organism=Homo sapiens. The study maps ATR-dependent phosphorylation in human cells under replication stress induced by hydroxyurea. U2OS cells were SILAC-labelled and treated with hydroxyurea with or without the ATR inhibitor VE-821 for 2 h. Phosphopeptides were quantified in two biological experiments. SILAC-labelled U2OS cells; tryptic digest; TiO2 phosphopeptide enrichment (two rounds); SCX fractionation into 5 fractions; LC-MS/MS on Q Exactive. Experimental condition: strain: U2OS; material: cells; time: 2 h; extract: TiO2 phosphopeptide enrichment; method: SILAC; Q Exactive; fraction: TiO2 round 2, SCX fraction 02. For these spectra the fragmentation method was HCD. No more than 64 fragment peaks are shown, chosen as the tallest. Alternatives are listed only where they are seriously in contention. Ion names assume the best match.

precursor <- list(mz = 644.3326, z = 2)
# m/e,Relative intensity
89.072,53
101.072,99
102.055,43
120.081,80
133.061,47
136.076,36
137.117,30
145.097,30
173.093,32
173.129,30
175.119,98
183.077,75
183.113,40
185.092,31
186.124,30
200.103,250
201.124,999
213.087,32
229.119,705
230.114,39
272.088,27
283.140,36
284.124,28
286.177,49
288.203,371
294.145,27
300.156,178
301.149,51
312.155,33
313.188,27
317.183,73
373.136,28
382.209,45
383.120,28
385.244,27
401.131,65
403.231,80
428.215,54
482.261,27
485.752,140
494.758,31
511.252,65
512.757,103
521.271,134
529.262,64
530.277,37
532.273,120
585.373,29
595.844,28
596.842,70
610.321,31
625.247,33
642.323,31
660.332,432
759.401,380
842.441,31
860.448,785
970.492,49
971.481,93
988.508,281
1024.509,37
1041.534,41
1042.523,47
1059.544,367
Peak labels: imm Q = 101.072 | imm E = 102.055 | y1 = 175.119 | internal AQ = 200.103 | a2 = 201.124 | b2 = 229.119 | internal QT = 230.114 | internal AQT-H2O = 283.140 | y2 = 288.203 | b3 = 300.156 | internal AQT = 301.149 | internal IAQ = 313.188 | internal QED = 373.136 | y3 = 403.231 | b4 = 428.215 | y8-H2O 2+ = 485.752 | y8 2+ = 494.758 | b5-H2O = 511.252 | y9-H2O 2+ = 521.271 | b5 = 529.262 | y9 2+ = 530.277 | y4 = 532.273 | b6-H2O = 610.321 | y5-H2O = 642.323 | y5 = 660.332 | y6 = 759.401 | y7-H2O = 842.441 | y7 = 860.448 | y8-H2O = 970.492 | y8-NH3 = 971.481 | y8 = 988.508 | y9-H2O = 1041.534 | y9-NH3 = 1042.523 | y9 = 1059.544
Best hit: DIAQTVQEDLR - 99%
Molecular formula: C53H90N16O21
Intensity explained: 83%
Cleavages seen: 9 of 10
Protein match: Ras GTPase-activating protein-binding protein 1 (G3BP1, Q13283)
Species: Homo sapiens
Neutral mass: 1286.651 Da